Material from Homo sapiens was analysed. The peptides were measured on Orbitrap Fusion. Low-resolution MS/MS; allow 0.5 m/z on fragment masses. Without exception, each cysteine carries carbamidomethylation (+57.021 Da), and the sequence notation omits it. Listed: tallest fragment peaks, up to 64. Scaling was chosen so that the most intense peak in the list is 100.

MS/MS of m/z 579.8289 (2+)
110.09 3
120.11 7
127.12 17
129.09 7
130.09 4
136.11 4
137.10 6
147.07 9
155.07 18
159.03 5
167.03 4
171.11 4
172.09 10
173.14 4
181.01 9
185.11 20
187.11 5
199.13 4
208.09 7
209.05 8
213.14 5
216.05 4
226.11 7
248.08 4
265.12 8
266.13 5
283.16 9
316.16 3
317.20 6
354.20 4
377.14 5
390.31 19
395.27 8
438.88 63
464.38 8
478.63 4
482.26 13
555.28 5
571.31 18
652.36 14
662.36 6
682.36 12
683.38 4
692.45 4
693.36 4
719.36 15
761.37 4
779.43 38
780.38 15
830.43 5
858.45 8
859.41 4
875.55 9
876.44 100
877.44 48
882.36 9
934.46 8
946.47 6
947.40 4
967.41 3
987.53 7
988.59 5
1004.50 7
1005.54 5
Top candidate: GPQPPTVSPIR(+10)
Certainty: 0.99
Chemical formula: C45[13C]6H85N11[15N]4O15
Share of listed intensity explained: 64%
Cleavages seen: 7 of 10
Protein's organism: Homo sapiens
Order not shown by the fragments: G1-P2, T6-V7, P9-I10
Fragment assignments: {"185.11": "y1", "395.27": "y3", "482.26": "y4", "682.36": "y6", "779.43": "y7", "390.31": "y7^2+", "876.44": "y8", "438.88": "y8^2+", "1004.50": "y9", "155.07": "b2", "283.16": "b3", "167.03": "y1-18", "377.14": "y3-18", "761.37": "y7-18", "858.45": "y8-18", "987.53": "y9-17", "137.10": "b2-18", "265.12": "b3-18", "127.12": "a2", "946.47": "a10", "683.38": "y6 M+1", "780.38": "y7 M+1", "877.44": "y8 M+1", "988.59": "y9-17 M+1", "1005.54": "y9 M+1"}